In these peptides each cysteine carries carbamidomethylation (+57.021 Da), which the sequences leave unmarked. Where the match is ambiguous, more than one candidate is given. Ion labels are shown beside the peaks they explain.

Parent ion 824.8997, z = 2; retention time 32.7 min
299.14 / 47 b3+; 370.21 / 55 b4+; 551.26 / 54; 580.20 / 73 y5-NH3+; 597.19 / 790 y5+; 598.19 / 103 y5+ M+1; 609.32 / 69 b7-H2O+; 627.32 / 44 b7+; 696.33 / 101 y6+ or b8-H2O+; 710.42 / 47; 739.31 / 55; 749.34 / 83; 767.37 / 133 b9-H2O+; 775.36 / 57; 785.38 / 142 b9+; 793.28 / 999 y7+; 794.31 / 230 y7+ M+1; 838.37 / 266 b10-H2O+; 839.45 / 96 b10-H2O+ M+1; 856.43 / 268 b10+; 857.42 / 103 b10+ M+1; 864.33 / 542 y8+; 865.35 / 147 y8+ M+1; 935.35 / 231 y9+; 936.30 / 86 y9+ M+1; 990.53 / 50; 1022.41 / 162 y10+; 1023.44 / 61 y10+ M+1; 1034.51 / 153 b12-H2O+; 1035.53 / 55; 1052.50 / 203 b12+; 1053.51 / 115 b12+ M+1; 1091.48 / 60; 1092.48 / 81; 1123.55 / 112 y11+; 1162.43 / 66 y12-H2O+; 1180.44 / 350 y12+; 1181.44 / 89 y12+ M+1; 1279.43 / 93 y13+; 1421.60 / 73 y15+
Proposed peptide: VQAAVGTSAAPVPS[Formyl]DNH, 85%
Modified residues: formylation on S14
Chemical formula: C69H109N21O26
Calculated mass: 1647.7853 Da
Share of listed intensity explained: 92%
Cleavages seen: 10 of 16
Species: Homo sapiens
Neutral mass: 1647.785 Da

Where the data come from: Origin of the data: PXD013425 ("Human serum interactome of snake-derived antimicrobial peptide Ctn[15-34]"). The sample originates from Homo sapiens. The sample: material: serum; extract: affinity purification. The digestion used trypsin. The peptide ions were fragmented by CID; the mass spectrometer was LTQ Orbitrap Velos. The fragment scans are low resolution (about ±0.5 m/z).